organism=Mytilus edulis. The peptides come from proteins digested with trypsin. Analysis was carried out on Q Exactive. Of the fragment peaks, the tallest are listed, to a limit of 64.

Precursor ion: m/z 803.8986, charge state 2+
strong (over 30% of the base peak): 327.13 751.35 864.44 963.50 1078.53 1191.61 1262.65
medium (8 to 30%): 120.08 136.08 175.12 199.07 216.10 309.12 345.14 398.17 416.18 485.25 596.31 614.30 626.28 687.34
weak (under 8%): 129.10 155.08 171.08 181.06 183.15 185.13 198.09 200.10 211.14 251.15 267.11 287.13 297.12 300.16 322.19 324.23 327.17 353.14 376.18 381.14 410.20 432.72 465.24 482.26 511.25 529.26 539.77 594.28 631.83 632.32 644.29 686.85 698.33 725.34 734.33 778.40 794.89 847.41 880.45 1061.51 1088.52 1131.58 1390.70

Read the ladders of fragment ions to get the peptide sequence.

The precursor has m/z 803.8986 and charge 2+, which gives a neutral mass of 1605.783 Da.

y ions, from the C-terminus, starting at water plus a proton (19.018):
y1 175.12: +156.10 = R
y2 322.19: +147.07 = F
y3 485.25: +163.06 = Y
y4 614.30: +129.05 = E
y5 751.35: +137.05 = H
y6 864.44: +113.09 = L/I
y7 963.50: +99.06 = V
y8 1078.53: +115.03 = D
y9 1191.61: +113.08 = L/I
y10 1262.65: +71.04 = A
y11 1390.70: +128.05 = Q
End of the y ladder to MH+: 216.09 = a mass that would fit D + T, or E + S

b-ion ladder, read starting at the N-terminus, from a single proton (1.007):
b? 345.14: +344.13 = a stretch that the mass alone does not identify
b? 416.18: +71.04 = A
b? 529.26: +113.08 = L/I
b? 644.29: +115.03 = D

Sequence with mass gaps: [216.09 Da]QALDVLHEYFR. Each L may be isoleucine.

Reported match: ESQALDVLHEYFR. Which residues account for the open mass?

ES weighs 216.075, for the gap of 216.09.
The peptide's calculated mass is 1605.779 Da.

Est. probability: 0.99
Peak labels: 175.12 (y1 +R), 322.19 (y2 +F), 485.25 (y3 +Y), 614.30 (y4 +E), 751.35 (y5 +H), 864.44 (y6 +L), 432.72 (y6 2+), 963.50 (y7 +V), 482.26 (y7 2+), 1078.53 (y8 +D), 539.77 (y8 2+), 1191.61 (y9 +L), 596.31 (y9 2+), 1262.65 (y10 +A), 631.83 (y10 2+), 1390.70 (y11 +Q), 345.14 (b3 +ESQ), 416.18 (b4 +A), 529.26 (b5 +L), 644.29 (b6 +D), 734.33 (y5-NH3), 847.41 (y6-NH3), 1061.51 (y8-NH3), 686.85 (y11-H2O 2+), 687.34 (y11-NH3 2+), 199.07 (b2-H2O), 327.13 (b3-H2O), 398.17 (b4-H2O), 511.25 (b5-H2O), 626.28 (b6-H2O), 725.34 (b7-H2O), 794.89 (precursor-H2O 2+), 185.13 (internal AL), 198.09 (internal SQ-H2O), 200.10 (internal QA), 216.10 (internal SQ), 251.15 (internal LH), 267.11 (internal HE), 287.13 (internal SQA), 300.16 (internal ALD), 465.24 (internal DVLH), 120.08 (Imm-F), 136.08 (Imm-Y)